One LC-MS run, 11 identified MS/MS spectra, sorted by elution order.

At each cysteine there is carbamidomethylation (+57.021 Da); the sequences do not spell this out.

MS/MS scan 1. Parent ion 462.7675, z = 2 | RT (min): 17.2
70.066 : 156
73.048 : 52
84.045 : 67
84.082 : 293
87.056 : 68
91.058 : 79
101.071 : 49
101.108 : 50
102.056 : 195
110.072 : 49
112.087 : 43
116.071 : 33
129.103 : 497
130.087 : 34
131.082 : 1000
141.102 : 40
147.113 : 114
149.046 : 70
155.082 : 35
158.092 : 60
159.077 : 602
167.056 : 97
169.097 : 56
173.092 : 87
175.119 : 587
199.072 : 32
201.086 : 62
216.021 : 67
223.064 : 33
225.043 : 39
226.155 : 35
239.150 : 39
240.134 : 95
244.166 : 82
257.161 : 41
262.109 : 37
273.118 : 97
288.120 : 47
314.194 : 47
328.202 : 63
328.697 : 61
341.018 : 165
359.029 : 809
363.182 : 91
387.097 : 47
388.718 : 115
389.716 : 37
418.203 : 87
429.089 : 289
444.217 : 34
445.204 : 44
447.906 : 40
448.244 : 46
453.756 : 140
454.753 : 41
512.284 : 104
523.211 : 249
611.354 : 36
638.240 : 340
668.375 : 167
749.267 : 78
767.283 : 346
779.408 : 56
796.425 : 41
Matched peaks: [(147.113, "y1+"), (244.166, "y2+"), (512.284, "y6+"), (611.354, "y7+"), (668.375, "y8+"), (796.425, "y9+"), (257.161, "b2+"), (389.716, "b9++"), (129.103, "y1-H2O+"), (130.087, "y1-NH3+"), (226.155, "y2-H2O+"), (779.408, "y9-NH3+"), (239.150, "b2-H2O+"), (240.134, "b2-NH3+"), (101.108, "a1+"), (453.756, "prec-H2O++"), (70.066, "imm P"), (84.045, "imm Q-NH3"), (84.082, "imm K-NH3"), (101.071, "imm Q")]
Hits: {"KQGVGPGGPK": "strong, 90%"}
Formula: C40H69N13O12; Bond coverage: 6 of 9; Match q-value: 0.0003; Organism: Ectocarpus siliculosus

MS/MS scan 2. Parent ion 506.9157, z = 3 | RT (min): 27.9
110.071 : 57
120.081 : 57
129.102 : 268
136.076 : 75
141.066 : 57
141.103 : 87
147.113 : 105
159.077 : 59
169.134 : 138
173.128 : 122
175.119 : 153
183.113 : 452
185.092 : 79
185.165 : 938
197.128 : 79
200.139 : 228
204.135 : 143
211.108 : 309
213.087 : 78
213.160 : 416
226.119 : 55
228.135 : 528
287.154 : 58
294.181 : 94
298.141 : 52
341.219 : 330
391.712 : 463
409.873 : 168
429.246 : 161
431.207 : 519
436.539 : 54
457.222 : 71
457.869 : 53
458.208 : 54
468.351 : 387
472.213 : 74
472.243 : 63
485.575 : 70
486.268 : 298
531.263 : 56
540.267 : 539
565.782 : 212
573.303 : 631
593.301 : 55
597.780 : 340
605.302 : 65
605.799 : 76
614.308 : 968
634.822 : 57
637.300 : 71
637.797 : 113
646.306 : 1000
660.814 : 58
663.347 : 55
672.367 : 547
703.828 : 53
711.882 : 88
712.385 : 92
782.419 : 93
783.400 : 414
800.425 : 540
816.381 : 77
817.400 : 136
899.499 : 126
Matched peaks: [(175.119, "y1+"), (540.267, "y10++"), (597.780, "y11++"), (646.306, "y12++"), (431.207, "y12+++"), (228.135, "b2+"), (531.263, "y10-H2O++"), (565.782, "y11-CH4SO++"), (614.308, "y12-CH4SO++"), (637.300, "y12-H2O++"), (637.797, "y12-NH3++"), (211.108, "b2-NH3+"), (200.139, "a2+")]
Hits: {"LNPDGSM[Oxidation]GLEASRR": "strong, 90%"}
Formula: C60H103N21O23S; Bond coverage: 4 of 13; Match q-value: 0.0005; Organism: Ectocarpus siliculosus
Probable second peptide in the scan: IVQVSGPQGK/2 at m/z 506.79, with y1+ 147.113, y2+ 204.135, b2+ 213.160, b3+ 341.219, y4+ 429.246, y5+ 486.268, y6+ 573.303, y7+ 672.367, y8+ 800.425, y9+ 899.499

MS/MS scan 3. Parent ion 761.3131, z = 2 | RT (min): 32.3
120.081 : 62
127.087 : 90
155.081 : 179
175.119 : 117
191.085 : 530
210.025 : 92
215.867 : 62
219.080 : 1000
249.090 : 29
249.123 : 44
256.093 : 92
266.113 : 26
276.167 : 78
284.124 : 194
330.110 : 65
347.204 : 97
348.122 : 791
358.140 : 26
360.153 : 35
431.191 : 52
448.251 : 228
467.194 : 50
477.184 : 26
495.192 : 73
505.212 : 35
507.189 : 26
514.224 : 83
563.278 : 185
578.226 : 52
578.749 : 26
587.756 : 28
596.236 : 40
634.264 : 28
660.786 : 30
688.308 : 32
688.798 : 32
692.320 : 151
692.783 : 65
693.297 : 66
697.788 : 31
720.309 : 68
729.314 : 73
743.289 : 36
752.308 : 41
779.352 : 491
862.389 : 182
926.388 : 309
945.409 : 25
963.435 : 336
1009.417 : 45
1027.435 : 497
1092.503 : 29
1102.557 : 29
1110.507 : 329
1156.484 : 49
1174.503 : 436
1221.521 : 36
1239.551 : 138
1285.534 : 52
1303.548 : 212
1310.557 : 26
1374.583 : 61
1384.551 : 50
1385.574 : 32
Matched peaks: [(175.119, "y1+"), (276.167, "y2+"), (347.204, "y3+"), (448.251, "y4+"), (563.278, "y5+"), (692.320, "y6+"), (779.352, "y7+"), (926.388, "y8+"), (1027.435, "y9+"), (514.224, "y9++"), (1174.503, "y10+"), (587.756, "y10++"), (1303.548, "y11+"), (1374.583, "y12+"), (219.080, "b2+"), (348.122, "b3+"), (495.192, "b4+"), (596.236, "b5+"), (862.389, "y8-CH4SO+"), (963.435, "y9-CH4SO+"), (1009.417, "y9-H2O+"), (505.212, "y9-H2O++"), (1110.507, "y10-CH4SO+"), (1156.484, "y10-H2O+"), (578.749, "y10-H2O++"), (1239.551, "y11-CH4SO+"), (1285.534, "y11-H2O+"), (155.081, "b2-CH4SO+"), (284.124, "b3-CH4SO+"), (330.110, "b3-H2O+"), (431.191, "b4-CH4SO+"), (477.184, "b4-H2O+"), (578.226, "b5-H2O+"), (191.085, "a2+"), (467.194, "a4+"), (729.314, "prec-CH4SO++"), (752.308, "prec-H2O++"), (249.090, "internal TM[Oxidation]"), (249.123, "internal FT"), (120.081, "imm F")]
Hits: {"M[Oxidation]AEFTM[Oxidation]SEDTATR": "very strong, 99%"}
Formula: C60H96N16O26S2; Bond coverage: 12 of 12; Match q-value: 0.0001; Organism: Ectocarpus siliculosus

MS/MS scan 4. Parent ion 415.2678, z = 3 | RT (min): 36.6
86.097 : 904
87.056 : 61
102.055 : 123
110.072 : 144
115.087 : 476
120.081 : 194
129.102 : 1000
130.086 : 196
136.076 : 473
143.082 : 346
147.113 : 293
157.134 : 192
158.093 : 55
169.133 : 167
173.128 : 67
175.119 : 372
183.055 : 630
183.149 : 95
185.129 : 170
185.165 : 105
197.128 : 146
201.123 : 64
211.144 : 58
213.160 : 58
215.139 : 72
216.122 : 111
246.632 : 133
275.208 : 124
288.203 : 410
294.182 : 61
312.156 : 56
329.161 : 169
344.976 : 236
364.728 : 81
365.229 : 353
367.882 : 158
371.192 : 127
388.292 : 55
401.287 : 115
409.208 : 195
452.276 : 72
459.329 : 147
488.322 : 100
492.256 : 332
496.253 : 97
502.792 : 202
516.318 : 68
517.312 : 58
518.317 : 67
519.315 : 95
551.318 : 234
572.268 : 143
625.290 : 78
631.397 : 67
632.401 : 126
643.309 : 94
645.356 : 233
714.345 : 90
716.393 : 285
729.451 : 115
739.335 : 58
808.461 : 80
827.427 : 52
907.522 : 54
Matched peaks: [(175.119, "y1+"), (492.256, "y4+"), (246.632, "y4++"), (452.276, "y8++"), (158.093, "y1-NH3+"), (86.097, "imm L/I"), (136.076, "imm Y")]
Hits: {"KLVLGLKPGYR": "strong, 90%"}
Formula: C59H102N16O13; Bond coverage: 3 of 10; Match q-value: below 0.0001; Organism: Ectocarpus siliculosus

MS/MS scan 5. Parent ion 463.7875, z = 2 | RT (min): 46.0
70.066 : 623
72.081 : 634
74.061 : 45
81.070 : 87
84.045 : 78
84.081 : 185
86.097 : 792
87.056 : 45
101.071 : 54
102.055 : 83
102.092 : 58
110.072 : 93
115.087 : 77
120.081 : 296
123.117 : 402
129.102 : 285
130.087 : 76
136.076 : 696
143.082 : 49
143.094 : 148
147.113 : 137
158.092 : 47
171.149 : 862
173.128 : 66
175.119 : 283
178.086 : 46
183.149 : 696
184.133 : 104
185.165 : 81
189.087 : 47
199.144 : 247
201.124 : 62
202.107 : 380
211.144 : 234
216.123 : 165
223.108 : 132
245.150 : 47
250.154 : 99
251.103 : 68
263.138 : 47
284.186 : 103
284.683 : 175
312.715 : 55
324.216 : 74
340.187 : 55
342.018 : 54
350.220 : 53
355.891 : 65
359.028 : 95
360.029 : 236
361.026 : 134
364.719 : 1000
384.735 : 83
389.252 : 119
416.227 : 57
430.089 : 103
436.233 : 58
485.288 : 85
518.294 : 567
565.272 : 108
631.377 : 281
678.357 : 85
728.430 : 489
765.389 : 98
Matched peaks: [(175.119, "y1+"), (389.252, "y3+"), (518.294, "y4+"), (631.377, "y5+"), (728.430, "y6+"), (364.719, "y6++"), (199.144, "b2+"), (158.092, "y1-NH3+"), (171.149, "a2+"), (183.149, "internal PI-CO"), (211.144, "internal PI"), (340.187, "internal PIE"), (70.066, "imm P"), (72.081, "imm V"), (74.061, "imm T"), (84.045, "imm E-H2O"), (86.097, "imm L/I"), (102.055, "imm E")]
Hits: {"VVPIETIR": "very strong, 99%"}
Formula: C42H75N11O12; Bond coverage: 5 of 7; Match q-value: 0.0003

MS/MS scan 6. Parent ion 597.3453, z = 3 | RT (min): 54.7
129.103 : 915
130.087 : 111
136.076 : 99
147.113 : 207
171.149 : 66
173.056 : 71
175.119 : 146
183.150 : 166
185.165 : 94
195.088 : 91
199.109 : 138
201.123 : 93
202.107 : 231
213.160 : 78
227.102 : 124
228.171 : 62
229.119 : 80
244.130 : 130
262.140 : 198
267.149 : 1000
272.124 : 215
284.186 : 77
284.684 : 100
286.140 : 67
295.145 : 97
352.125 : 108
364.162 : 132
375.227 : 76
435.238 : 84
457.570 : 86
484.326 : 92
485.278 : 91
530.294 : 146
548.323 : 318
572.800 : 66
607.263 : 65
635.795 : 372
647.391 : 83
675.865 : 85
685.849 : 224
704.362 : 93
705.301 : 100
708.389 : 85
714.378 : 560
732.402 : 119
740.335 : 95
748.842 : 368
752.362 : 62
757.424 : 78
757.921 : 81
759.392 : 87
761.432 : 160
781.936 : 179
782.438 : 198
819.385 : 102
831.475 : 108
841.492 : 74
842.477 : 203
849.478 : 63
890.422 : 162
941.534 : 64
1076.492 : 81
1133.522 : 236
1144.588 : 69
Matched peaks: [(147.113, "y1+"), (530.294, "y5+"), (714.378, "y7+"), (842.477, "y8+"), (941.534, "y9+"), (675.865, "y12++"), (732.402, "y13++"), (781.936, "y14++"), (831.475, "y15++"), (228.171, "b2+"), (849.478, "b7+"), (129.103, "y1-H2O+"), (130.087, "y1-NH3+"), (782.438, "y14++ isotope")]
Hits: {"KVVLFDFVKPSPQGTK": "very strong, 99%"}
Formula: C85H136N20O22; Bond coverage: 9 of 15; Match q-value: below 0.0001; Organism: Ectocarpus siliculosus
Probable second peptide in the scan: LDGM[Oxidation]NVLM[Oxidation]IR/2 at m/z 597.30, with y1+ 175.119, b2+ 229.119, b3+ 286.140, y3+ 435.238, y4+ 548.323, y5+ 647.391, y6+ 761.432

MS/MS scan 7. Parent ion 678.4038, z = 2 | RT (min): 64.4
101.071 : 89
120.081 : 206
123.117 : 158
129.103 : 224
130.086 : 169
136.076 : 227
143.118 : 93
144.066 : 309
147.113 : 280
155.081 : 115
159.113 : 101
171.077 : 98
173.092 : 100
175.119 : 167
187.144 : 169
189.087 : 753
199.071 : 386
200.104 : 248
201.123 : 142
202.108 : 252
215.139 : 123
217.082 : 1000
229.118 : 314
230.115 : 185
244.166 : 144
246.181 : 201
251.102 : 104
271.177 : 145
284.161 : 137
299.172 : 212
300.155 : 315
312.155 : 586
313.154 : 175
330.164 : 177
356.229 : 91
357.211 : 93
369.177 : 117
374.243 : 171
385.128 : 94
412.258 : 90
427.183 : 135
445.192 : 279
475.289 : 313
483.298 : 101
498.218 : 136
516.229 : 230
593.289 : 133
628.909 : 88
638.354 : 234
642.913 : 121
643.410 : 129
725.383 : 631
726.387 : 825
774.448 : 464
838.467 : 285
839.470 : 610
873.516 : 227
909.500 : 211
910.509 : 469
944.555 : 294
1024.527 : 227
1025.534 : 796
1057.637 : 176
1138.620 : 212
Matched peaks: [(175.119, "y1+"), (774.448, "y8+"), (873.516, "y9+"), (944.555, "y10+"), (1057.637, "y11+"), (200.104, "b3+"), (299.172, "b4+"), (412.258, "b5+"), (483.298, "b6+"), (101.071, "a2+"), (271.177, "a4+")]
Hits: {"AGAVLAVGIVSSGVR": "strong, 90%"}
Formula: C59H106N18O18; Bond coverage: 6 of 14; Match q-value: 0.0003; Organism: Ectocarpus siliculosus
Probable second peptide in the scan: DTLDALSYTQVK/2 at m/z 677.35, with y1+ 147.113, b2+ 217.082, y2+ 246.181, b3+ 330.164, y3+ 374.243, b4+ 445.192, y4+ 475.289, b5+ 516.229, y5+ 638.354, y6+ 725.383, y7+ 838.467, y8+ 909.500, y9+ 1024.527

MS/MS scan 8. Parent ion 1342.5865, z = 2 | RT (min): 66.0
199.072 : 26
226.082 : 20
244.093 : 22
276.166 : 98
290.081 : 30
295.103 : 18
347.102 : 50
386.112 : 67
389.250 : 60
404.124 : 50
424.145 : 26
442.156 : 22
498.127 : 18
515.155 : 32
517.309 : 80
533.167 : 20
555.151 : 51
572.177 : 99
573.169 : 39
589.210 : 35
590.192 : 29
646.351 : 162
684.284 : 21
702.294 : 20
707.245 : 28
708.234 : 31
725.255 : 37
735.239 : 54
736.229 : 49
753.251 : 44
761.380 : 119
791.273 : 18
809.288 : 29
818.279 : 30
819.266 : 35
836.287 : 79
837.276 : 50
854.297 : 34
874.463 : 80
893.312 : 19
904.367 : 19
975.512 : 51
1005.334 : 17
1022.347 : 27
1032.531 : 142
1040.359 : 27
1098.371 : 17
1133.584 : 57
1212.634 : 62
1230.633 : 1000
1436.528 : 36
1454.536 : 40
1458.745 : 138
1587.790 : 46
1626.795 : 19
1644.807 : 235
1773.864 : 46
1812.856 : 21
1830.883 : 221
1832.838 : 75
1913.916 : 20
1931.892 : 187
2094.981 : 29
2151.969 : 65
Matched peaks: [(276.166, "y2+"), (389.250, "y3+"), (517.309, "y4+"), (646.351, "y5+"), (761.380, "y6+"), (874.463, "y7+"), (975.512, "y8+"), (1032.531, "y9+"), (1133.584, "y10+"), (1230.633, "y11+"), (1458.745, "y13+"), (1587.790, "y14+"), (1644.807, "y15+"), (1773.864, "y16+"), (1830.883, "y17+"), (2094.981, "y19+"), (244.093, "b2+"), (404.124, "b3+"), (533.167, "b4+"), (590.192, "b5+"), (753.251, "b6+"), (854.297, "b7+"), (1040.359, "b9+"), (1454.536, "b13+"), (1626.795, "y15-H2O+"), (1812.856, "y17-H2O+"), (1913.916, "y18-H2O+"), (226.082, "b2-H2O+"), (386.112, "b3-H2O+"), (515.155, "b4-H2O+"), (572.177, "b5-H2O+"), (735.239, "b6-H2O+"), (736.229, "b6-NH3+"), (836.287, "b7-H2O+"), (837.276, "b7-NH3+"), (893.312, "b8-H2O+"), (1022.347, "b9-H2O+"), (1436.528, "b13-H2O+"), (725.255, "a6+"), (290.081, "internal CE"), (347.102, "internal CEG")]
Hits: {"ENCEGYTGEGEDLPTGTLDEQITR": "very strong, 99%"}
Formula: C109H170N30O47S; Bond coverage: 20 of 23; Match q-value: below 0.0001; Organism: Ectocarpus siliculosus

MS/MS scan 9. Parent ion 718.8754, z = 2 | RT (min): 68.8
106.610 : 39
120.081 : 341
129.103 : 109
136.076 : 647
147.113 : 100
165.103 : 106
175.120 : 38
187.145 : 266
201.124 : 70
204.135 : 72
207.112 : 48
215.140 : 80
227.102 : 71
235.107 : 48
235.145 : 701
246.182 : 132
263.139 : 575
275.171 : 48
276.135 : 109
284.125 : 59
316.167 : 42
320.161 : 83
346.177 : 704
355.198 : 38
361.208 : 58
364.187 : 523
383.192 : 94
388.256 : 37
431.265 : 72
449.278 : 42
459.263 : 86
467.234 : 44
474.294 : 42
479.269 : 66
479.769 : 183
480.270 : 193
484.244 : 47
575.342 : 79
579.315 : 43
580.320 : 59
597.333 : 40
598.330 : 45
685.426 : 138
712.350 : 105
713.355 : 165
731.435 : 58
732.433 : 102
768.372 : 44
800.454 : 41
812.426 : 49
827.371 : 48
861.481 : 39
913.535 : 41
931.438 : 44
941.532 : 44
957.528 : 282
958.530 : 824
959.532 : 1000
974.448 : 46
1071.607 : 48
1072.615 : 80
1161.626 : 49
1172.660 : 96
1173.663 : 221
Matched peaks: [(147.113, "y1+"), (204.135, "y2+"), (275.171, "y3+"), (388.256, "y4+"), (685.426, "y7+"), (800.454, "y8+"), (913.535, "y9+"), (1161.626, "y11+"), (276.135, "b2+"), (129.103, "y1-H2O+"), (120.081, "imm F")]
Hits: {"FQTM[Oxidation]LDPSLLAGK": "strong, 90%"}
Formula: C64H105N15O20S; Bond coverage: 8 of 12; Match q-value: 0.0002; Organism: Ectocarpus siliculosus
Probable second peptide in the scan: YVTIPEGVTIDVK/2 at m/z 717.40, with y2+ 246.182, b2+ 263.139, y3+ 361.208, b3+ 364.187, y4+ 474.294, y5+ 575.342, y7+ 731.435, y9+ 957.528

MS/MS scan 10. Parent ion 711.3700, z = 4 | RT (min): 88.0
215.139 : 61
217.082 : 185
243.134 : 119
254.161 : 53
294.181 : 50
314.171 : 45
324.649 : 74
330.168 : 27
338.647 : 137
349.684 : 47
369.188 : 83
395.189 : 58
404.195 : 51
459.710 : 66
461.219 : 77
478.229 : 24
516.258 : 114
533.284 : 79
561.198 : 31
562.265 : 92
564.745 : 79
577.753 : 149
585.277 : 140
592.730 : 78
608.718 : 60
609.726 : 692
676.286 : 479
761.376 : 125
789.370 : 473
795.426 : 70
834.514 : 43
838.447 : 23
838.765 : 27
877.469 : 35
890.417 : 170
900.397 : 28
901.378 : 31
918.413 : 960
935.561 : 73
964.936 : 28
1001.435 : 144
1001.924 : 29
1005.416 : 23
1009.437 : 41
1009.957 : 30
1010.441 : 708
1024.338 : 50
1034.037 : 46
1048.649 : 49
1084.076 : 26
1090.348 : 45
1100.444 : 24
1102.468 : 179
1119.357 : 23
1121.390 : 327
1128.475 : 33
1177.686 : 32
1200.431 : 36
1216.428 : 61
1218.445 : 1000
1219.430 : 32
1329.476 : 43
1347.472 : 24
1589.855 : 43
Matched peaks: [(294.181, "y2+"), (834.514, "y7+"), (935.561, "y8+"), (1048.649, "y9+"), (1177.686, "y10+"), (1589.855, "y13+"), (795.426, "y13++"), (1034.037, "y17++"), (838.447, "y21+++"), (217.082, "b2+"), (330.168, "b3+")]
Hits: {"SELEAFVADKYPEWELTADKIIFK": "strong, 90%"}
Formula: C134H200N28O40; Bond coverage: 9 of 23; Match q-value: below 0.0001; Organism: Ectocarpus siliculosus

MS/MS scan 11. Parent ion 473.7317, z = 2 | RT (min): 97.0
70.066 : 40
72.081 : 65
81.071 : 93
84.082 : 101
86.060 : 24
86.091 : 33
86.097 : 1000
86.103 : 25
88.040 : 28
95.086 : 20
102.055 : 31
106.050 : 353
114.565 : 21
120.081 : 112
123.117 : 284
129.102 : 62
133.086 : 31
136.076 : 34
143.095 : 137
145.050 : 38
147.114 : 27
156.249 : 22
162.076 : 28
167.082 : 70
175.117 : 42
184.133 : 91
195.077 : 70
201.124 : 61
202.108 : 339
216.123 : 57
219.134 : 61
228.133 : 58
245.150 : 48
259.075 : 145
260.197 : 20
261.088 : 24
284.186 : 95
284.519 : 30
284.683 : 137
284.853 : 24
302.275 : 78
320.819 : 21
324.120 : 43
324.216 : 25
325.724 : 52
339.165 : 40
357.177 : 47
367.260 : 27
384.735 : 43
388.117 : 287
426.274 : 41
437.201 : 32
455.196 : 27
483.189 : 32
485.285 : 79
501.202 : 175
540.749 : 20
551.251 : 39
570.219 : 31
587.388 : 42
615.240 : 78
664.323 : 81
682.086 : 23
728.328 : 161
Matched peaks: [(106.050, "y1+"), (219.134, "y2+"), (259.075, "b2+"), (388.117, "b3+"), (501.202, "b4+"), (615.240, "b5+"), (728.328, "b6+"), (88.040, "y1-H2O+"), (201.124, "y2-H2O+"), (195.077, "b2-CH4SO+"), (324.120, "b3-CH4SO+"), (437.201, "b4-CH4SO+"), (483.189, "b4-H2O+"), (551.251, "b5-CH4SO+"), (228.133, "internal IN"), (339.165, "internal EIN-H2O"), (357.177, "internal EIN"), (86.097, "imm L/I"), (102.055, "imm E")]
Hits: {"[Gln->pyro-Glu]-QM[Oxidation]EINLLS": "very strong, 99%"}
Formula: C40H67N9O15S; Bond coverage: 6 of 7; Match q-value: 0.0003; Organism: Ectocarpus siliculosus

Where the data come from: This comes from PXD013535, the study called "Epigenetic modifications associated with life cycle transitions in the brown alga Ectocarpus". The material is from Ectocarpus siliculosus. Sample conditions: strain: Ec32; material: histones from isolated nuclei; extract: acid-extracted histones, SDS-PAGE gel band, protease digest. The enzyme used for digestion was trypsin. Recorded with HCD fragmentation (instrument: Q Exactive HF-X).